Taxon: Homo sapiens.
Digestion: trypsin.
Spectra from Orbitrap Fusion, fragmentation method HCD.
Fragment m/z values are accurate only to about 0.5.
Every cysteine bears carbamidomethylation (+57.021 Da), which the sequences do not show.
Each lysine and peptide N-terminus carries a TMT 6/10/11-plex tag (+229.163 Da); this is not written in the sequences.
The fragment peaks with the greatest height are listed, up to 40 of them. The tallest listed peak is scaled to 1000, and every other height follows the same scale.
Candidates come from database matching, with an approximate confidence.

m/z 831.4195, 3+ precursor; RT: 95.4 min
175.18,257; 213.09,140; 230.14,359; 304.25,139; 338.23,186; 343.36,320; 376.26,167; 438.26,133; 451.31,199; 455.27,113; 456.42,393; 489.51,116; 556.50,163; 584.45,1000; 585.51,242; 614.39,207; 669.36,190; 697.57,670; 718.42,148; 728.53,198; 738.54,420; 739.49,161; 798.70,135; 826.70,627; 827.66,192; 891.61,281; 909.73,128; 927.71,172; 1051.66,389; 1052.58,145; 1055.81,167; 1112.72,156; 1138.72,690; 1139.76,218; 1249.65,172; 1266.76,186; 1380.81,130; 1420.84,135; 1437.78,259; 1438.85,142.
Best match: LLQLETQGNQSCYNYLYR
Confidence: very strong, 99%
Molecular formula: C107[13C]4H171N28[15N]O34S
Monoisotopic mass: 2491.2368 Da
Precursor error: -0.1 ppm
Share of listed intensity explained: 78%
Bonds covered: 17 of 17
Protein match: Protein C1orf43 (C1orf43, Q9BWL3)
Protein's organism: Homo sapiens
Measured neutral mass: 2491.237 Da
Order not shown by the fragments: none
Peak identities:
175.18,257 (y1); 213.09,140 (?); 230.14,359 (?); 304.25,139 (?); 338.23,186 (y2); 343.36,320 (b1); 376.26,167 (?); 438.26,133 (?); 451.31,199 (y3); 455.27,113 (?); 456.42,393 (b2); 489.51,116 (?); 556.50,163 (a3); 584.45,1000 (b3); 585.51,242 (b3 13C); 614.39,207 (y4); 669.36,190 (?); 697.57,670 (b4); 718.42,148 (?); 728.53,198 (y5); 738.54,420 (?); 739.49,161 (?); 798.70,135 (a5); 826.70,627 (b5); 827.66,192 (b5 13C); 891.61,281 (y6); 909.73,128 (b6-H2O); 927.71,172 (b6); 1051.66,389 (y7); 1052.58,145 (y7 13C); 1055.81,167 (b7); 1112.72,156 (b8); 1138.72,690 (y8); 1139.76,218 (y8 13C); 1249.65,172 (y9-NH3); 1266.76,186 (y9); 1380.81,130 (y10); 1420.84,135 (?); 1437.78,259 (y11); 1438.85,142 (y11 13C).